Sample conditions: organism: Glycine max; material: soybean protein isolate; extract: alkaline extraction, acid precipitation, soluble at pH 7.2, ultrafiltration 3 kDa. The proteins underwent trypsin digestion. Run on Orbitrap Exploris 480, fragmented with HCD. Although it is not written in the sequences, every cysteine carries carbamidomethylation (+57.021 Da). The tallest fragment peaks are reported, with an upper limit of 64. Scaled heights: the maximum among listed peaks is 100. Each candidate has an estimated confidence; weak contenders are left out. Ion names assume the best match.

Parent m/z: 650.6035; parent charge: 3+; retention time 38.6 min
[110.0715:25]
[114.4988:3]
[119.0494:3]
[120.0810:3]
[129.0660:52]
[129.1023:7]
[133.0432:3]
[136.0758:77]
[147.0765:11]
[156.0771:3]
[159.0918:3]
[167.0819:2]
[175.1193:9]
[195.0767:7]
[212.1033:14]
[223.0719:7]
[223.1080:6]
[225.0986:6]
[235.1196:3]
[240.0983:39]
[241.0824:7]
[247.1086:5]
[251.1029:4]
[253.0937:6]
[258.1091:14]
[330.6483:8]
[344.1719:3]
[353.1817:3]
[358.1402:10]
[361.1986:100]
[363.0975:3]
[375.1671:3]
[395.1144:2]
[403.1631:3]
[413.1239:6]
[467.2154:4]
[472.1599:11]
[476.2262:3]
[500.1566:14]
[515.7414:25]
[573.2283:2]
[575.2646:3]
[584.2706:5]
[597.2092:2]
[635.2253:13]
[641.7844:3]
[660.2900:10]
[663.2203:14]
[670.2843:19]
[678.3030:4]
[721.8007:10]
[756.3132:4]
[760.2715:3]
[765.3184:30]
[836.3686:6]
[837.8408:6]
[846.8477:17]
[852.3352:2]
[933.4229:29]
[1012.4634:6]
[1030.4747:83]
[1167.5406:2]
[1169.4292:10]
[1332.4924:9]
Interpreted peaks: y1 +R 175.1193 | y2 +W 361.1986 | y3 +D 476.2262 | y4 +W(+15.99) 678.3030 | y6 +AS 836.3686 | y7 +P 933.4229 | y7++ 467.2154 | y8 +P 1030.4747 | y8++ 515.7414 | y9 +H 1167.5406 | y9++ 584.2706 | y10++ +D 641.7844 | y11++ +C 721.8007 | y13++ +YS 846.8477 | b2 +EQ 258.1091 | y2-NH3 344.1719 | y4-H2O 660.2900 | y4-H2O++ 330.6483 | y8-H2O 1012.4634 | y9-H2O++ 575.2646 | y12-H2O++ 756.3132 | y13-H2O++ 837.8408 | b2-H2O 240.0983 | b2-NH3 241.0824 | b3-H2O 403.1631 | internal YS-CO 223.1080 | internal DH-CO 225.0986 | internal HP 235.1196 | internal YS 251.1029 | internal DH 253.0937 | internal PPAS 353.1817 | internal SCD 363.0975 | internal CDH 413.1239 | internal SCDH 500.1566 | internal PASW(+15.99)D 573.2283 | internal PPASW(+15.99)D 670.2843 | immonium H 110.0715 | immonium C(cam) 133.0432 | immonium Y 136.0758 | immonium W 159.0918
Rank 1: EQYSCDHPPASW(+15.99)DWR (0.40)